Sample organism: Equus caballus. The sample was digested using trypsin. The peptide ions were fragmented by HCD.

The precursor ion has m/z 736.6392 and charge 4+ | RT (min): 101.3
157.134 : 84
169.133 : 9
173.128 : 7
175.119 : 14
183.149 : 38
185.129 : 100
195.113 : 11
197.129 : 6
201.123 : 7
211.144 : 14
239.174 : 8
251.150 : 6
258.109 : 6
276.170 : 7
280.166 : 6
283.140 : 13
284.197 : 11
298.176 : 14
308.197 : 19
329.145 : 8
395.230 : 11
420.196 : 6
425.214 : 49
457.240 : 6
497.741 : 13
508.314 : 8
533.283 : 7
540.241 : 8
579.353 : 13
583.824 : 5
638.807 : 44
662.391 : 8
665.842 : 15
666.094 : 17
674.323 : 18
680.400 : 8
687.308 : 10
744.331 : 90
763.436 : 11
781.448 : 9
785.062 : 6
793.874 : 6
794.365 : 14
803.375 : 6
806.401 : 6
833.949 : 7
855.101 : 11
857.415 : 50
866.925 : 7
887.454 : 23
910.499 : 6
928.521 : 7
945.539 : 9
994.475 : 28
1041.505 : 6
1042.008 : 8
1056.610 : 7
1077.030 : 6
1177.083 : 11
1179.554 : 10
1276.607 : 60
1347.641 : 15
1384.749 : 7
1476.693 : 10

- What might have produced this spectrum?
  ALVPPISLATTFKQEAPGQHLGFDYSR
Reliability: very high

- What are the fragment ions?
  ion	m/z
a2	157.134
internal-VP-28	169.133
internal-IS-28	173.128
y1	175.119
internal-PI-28	183.149
b2	185.129
internal-PP	195.113
internal-VP	197.129
internal-IS	201.123
internal-PI	211.144
internal-HL	251.150
internal-QE	258.109
internal-FK	276.170
internal-PIS-18	280.166
internal-PGQ	283.140
b3	284.197
internal-PIS	298.176
internal-PPI	308.197
internal-QEA	329.145
internal-PPIS	395.230
internal-PGQH	420.196
y3	425.214
internal-KQEA	457.240
y8^2+	497.741
internal-PPISL	508.314
internal-PGQHL	533.283
y4	540.241
internal-PPISLA	579.353
y11^2+	638.807
y24^4+	665.842
y24^4+ M+1	666.094
y12^2+	674.323
y5	687.308
y6	744.331
y21^3+	785.062
y14-18^2+	793.874
y14-17^2+	794.365
y23^3+	855.101
y7	857.415
y15^2+	866.925
y24^3+	887.454
y8	994.475
y18^2+	1041.505
y18^2+ M+1	1042.008
y19^2+	1077.030
y21^2+	1177.083
y10	1179.554
y11	1276.607
y12	1347.641
y13	1476.693